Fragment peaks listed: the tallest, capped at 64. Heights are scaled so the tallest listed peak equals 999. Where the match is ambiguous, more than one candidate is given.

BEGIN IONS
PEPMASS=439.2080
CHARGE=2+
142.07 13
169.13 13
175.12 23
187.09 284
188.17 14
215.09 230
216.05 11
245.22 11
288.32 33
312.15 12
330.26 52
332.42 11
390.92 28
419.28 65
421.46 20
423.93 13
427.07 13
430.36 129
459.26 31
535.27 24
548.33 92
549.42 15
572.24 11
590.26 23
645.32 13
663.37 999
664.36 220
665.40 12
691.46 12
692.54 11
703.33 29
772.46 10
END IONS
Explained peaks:
y1 175.12
a2 187.09
b2 215.09
y2 288.32
b3 330.26
y3 419.28
parent-H2O^2 430.36
b4 459.26
y4 548.33
y4 iso1 549.42
b5 590.26
y5 663.37
y5 iso1 664.36
b6 703.33
Likeliest peptide: DVDEMLR (99%)
Modified residues: none | Formula: C35H60N10O14S | Mass error: +0.4 ppm | Intensity explained: 90% | Residues whose order the peaks leave open: D1-V2

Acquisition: Species listed for the study: Bathymodiolus thermophilus and Bathymodiolus azoricus. Protease: trypsin. Fragments were measured at unit resolution, so match them within 0.5 m/z.